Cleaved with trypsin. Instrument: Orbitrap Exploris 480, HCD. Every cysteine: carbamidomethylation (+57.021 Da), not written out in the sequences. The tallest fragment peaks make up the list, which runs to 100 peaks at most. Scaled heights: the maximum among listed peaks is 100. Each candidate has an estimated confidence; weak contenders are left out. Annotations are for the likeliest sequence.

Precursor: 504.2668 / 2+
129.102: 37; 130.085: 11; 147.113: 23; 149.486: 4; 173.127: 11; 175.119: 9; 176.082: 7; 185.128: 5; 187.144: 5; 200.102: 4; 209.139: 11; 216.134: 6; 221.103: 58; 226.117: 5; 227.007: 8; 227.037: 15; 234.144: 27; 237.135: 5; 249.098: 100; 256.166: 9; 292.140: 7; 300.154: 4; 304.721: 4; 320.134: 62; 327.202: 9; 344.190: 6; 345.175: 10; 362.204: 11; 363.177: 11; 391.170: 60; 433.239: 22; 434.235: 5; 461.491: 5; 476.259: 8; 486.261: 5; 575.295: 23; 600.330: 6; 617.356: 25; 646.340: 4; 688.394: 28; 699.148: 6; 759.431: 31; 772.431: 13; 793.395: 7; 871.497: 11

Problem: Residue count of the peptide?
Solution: 10 residues long.

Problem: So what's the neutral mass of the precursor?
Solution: 1006.519 Da. Working: subtract the proton mass 1.00728 from the m/z, then multiply by 2.

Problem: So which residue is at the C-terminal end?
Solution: Residue: lysine (K).

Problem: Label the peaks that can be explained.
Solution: y1 +K at 147.113, y2 +S at 234.144, y3 +Q at 362.204, y4 +A at 433.239, y6 +LA at 617.356, y7 +A at 688.394, y8 +A at 759.431, b2 +[-17.0265]-QH at 249.098, b3 +A at 320.134, b4 +A at 391.170, b6 +LA at 575.295, b7 +A at 646.340, y1-H2O at 129.102, y1-NH3 at 130.085, y2-H2O at 216.134, y3-H2O at 344.190, y3-NH3 at 345.175, y5-H2O at 486.261, y6-NH3 at 600.330, a2 at 221.103, a3 at 292.140, a4 at 363.177, internal AL at 185.128, internal AQ at 200.102, internal AAL at 256.166, internal AALA at 327.202

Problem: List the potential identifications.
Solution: [-17.0265]-QHAALAAQSK
ID confidence: 99%

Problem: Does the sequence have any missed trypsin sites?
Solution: Count: 0.

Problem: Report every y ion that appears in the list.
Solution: y1, y2, y3, y4, y6, y7 and y8.

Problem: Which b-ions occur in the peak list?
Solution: b2, b3, b4, b6 and b7.

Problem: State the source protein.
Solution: Actin-binding LIM protein 1 (ABLIM1, O14639), residues 530 to 539.